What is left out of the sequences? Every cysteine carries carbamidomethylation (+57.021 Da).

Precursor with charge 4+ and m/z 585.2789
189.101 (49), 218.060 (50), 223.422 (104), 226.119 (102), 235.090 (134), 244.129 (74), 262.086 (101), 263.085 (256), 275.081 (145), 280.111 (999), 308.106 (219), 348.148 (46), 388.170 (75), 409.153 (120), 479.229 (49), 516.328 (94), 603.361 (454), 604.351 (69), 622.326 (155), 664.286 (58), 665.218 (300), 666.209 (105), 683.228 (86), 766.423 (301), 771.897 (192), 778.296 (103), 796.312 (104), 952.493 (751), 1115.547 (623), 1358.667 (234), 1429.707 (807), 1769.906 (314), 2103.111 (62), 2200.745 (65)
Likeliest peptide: CFTCGGLIADKYGEYSNRVK
Posterior probability: 99%
PTMs: only the fixed ones
Theoretical neutral mass: 2337.0882 Da
Intensity explained: 84%
Bond coverage: 13 of 19
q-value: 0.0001
Taxon: Nitrososphaera viennensis
Stretches of unproven order: C1-F2, G13-E14, N17-K20
Matched peaks:
y4: 516.328
y5: 603.361
y6: 766.423
y8: 952.493
y9: 1115.547
y10^2: 622.326
y11: 1358.667
y12: 1429.707
y13^2: 771.897
y16: 1769.906
b2: 308.106
b3: 409.153
b6: 683.228
b7: 796.312
b6-H2O: 665.218
b7-H2O: 778.296
a2: 280.111
internal-CG: 218.060
internal-DK: 244.129
internal-TC: 262.086
internal-CGG: 275.081

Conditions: Species: Nitrososphaera viennensis EN76. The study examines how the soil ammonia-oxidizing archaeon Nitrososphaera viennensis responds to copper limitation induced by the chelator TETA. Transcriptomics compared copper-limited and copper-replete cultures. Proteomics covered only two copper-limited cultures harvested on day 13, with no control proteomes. Sample details: strain: EN76; material: cells; treatment: copper limitation (TETA chelator); time: 13 days; extract: TRIzol protein extract. For digestion, trypsin was used. Instrument for these spectra: Q Exactive Plus. Fragments with a clear isotope pattern were recalculated as singly charged ions.